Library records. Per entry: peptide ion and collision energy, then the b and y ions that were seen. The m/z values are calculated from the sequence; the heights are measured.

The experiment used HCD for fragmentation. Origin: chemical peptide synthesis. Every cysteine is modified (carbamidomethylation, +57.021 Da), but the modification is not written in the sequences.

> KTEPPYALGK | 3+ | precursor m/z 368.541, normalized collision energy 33
147.113	734	y1
159.113	40	y3++
204.134	999	y2
230.150	92	b2
317.218	452	y3
359.193	400	b3
388.255	446	y4
394.203	78	b7++
456.245	607	b4
551.319	188	y5
553.298	102	b5
648.372	119	y6
716.361	66	b6

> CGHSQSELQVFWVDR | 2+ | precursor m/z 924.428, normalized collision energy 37
175.119	993	y1
218.059	42	b2
290.146	234	y2
355.118	999	b3
389.214	214	y3
442.150	346	b4
570.209	115	b5
575.294	467	y4
657.241	48	b6
722.362	580	y5
786.284	138	b7
815.902	79	y13++
821.430	304	y6
899.368	185	b8
949.489	407	y7
1027.426	161	b9
1062.573	498	y8
1126.495	57	b10
1191.616	336	y9
1278.648	781	y10
1406.706	410	y11
1493.738	824	y12

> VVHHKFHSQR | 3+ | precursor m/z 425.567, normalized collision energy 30
175.119	306	y1
199.144	48	b2
237.135	89	b4++
264.138	104	y4++
336.203	183	b3
390.210	350	y3
401.720	167	y6++
470.249	999	y7++
527.268	324	y4
538.779	816	y8++
588.313	177	y9++
674.337	528	y5
802.432	435	y6
939.491	79	y7

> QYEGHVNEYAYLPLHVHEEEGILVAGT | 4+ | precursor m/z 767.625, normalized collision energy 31
120.066	266	y1
177.087	232	y2
248.124	102	y3
292.129	31	b2
347.193	27	y4
479.207	35	b8++
560.738	97	b9++
596.257	168	b10++
615.252	36	b5
677.789	141	b11++
813.373	82	b20+++
832.380	999	b21+++
870.075	187	b22+++
907.770	40	b23+++
1191.506	101	b10
1248.067	135	b21++
1304.609	110	b22++
1467.654	38	b12

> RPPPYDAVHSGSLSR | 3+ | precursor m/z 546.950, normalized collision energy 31
175.119	98	y1
254.161	96	b2
363.682	103	b6++
372.193	699	y7++
375.235	16	y3
399.201	33	b7++
421.728	57	y8++
457.246	138	y9++
462.267	18	y4
514.760	31	y10++
517.264	226	b9++
519.289	360	y5
560.780	129	b10++
589.291	22	b11++
606.321	999	y6
611.330	26	b5
644.818	26	y12++
693.344	181	y13++
726.357	460	b6
732.865	31	b14++
741.870	148	y14++
743.379	480	y7
797.394	457	b7
896.462	716	b8

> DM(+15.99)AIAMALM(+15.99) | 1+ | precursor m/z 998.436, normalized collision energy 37
166.053	372	y1
263.070	857	b2
279.137	259	y2
334.107	999	b3
350.174	48	y3
447.191	178	b4
481.215	13	y4
518.228	131	b5
649.268	22	b6

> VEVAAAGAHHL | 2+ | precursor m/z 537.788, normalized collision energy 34
229.118	999	b2
269.161	143	y2
328.187	209	b3
374.198	73	y8++
399.224	79	b4
406.220	150	y3
423.733	42	y9++
477.257	63	y4
534.278	188	y5
605.315	325	y6
676.353	463	y7
747.390	487	y8
846.458	374	y9
975.501	51	y10

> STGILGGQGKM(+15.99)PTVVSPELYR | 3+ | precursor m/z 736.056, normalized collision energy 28
175.119	73	y1
189.087	103	b2
246.108	225	b3
339.184	200	y5++
359.193	451	b4
382.701	28	y6++
432.235	22	y7++
451.266	40	y3
472.277	198	b5
580.309	30	y4
580.819	141	y10++
622.819	140	b13++
654.337	101	y11++
672.353	109	b14++
677.362	630	y5
714.378	101	b8
718.384	90	y12++
746.895	143	y13++
764.394	857	y6
765.403	320	b16++
839.435	223	y15++
863.462	999	y7
867.946	820	y16++
899.495	142	b10
924.488	768	y17++
962.531	347	y8
1009.541	149	y19++
1046.530	190	b11
1063.578	117	y9
1160.631	473	y10
1307.666	41	y11

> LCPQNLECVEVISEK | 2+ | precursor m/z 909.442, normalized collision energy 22
147.113	3	y1
274.122	94	b2
276.155	3	y2
363.187	37	y3
476.271	20	y4
499.233	7	b4
575.340	10	y5
613.276	8	b5
704.383	13	y6
724.359	2	y12++
726.360	17	b6
772.885	999	y13++
803.451	6	y7
852.900	51	y14++
855.403	7	b7
963.482	25	y8
1092.524	53	y9
1114.502	7	b9
1205.608	22	y10
1243.545	4	b10
1319.651	34	y11
1342.613	12	b11
1447.710	3	y12
1455.697	16	b12
1544.762	151	y13

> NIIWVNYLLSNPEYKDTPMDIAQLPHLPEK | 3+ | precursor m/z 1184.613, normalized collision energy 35
147.113	94	y1
228.134	999	b2
276.155	52	y2
341.218	561	b3
373.208	433	y3
486.292	196	y4
527.298	188	b4
623.351	52	y5
626.366	70	b5
720.404	539	y6
833.488	87	y7
903.472	38	b7
1032.584	65	y9
1111.562	34	y19++
1145.668	89	y10
1488.788	96	y13
1704.863	44	y15

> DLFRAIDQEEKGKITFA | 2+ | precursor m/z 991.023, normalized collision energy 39
229.118	140	b2
237.123	98	y2
338.171	38	y3
376.187	30	b3
532.288	168	b4
603.325	152	b5
636.372	21	y6
701.852	145	b12++
716.409	294	b6
765.899	118	b13++
822.441	64	b14++
831.436	999	b7
872.965	39	b15++
959.495	180	b8
1088.537	275	b9
1217.580	304	b10
1345.675	85	b11
1402.696	30	b12

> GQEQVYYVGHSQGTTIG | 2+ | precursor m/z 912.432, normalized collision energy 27
186.087	586	b2
189.123	150	y2
290.171	88	y3
315.130	395	b3
443.188	302	b4
542.257	462	b5
705.320	285	b6
818.374	94	b15++
857.411	684	y9
868.384	136	b7
956.480	347	y10
967.452	222	b8
1119.543	628	y11
1161.532	103	b10
1248.564	75	b11
1282.606	999	y12
1376.623	174	b12
1381.675	242	y13
1509.733	92	y14
1534.692	180	b14
1638.776	74	y15

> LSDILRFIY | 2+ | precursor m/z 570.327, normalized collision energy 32
182.081	270	y1
201.123	350	b2
295.165	81	y2
316.150	315	b3
349.713	72	b6++
423.248	18	b7++
429.234	65	b4
598.335	263	y4
698.420	204	b6
711.419	653	y5
824.503	394	y6
845.488	447	b7
939.530	999	y7
958.572	194	b8
1026.562	956	y8

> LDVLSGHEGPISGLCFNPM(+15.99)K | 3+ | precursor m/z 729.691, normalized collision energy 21
147.113	129	y1
229.118	432	b2
294.148	56	y2
328.187	513	b3
391.201	492	y3
406.675	336	y6++
441.271	229	b4
463.217	129	y7++
491.728	180	y8++
503.254	347	b10++
505.244	292	y4
528.303	58	b5
535.244	489	y9++
559.796	197	b11++
603.312	247	b12++
631.822	363	b13++
640.312	44	y11++
652.312	441	y5
668.823	45	y12++
688.364	351	b14++
722.383	57	b7
768.380	217	b15++
812.343	999	y6
830.385	230	y15++
841.914	110	b16++
873.901	736	y16++
898.935	174	b17++
908.447	176	b9
925.427	146	y7
930.443	653	y17++
979.977	450	y18++
982.448	345	y8
1005.500	69	b10
1020.979	60	b19++
1037.490	172	y19++
1069.480	425	y9
1118.584	293	b11
1205.616	98	b12
1262.638	162	b13
1375.722	84	b14